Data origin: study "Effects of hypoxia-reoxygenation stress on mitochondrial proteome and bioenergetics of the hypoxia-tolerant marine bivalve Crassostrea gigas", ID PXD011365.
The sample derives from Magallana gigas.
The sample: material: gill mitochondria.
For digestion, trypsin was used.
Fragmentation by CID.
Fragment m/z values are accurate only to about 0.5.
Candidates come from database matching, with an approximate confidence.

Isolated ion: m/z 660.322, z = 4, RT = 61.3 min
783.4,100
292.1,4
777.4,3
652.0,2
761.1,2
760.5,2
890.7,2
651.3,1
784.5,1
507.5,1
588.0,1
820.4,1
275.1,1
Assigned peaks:
b2 292.1
y19+++ 783.4
Interpretation: YQPNWDSLDTRPLPEWYDKSK
Estimated probability: 0.60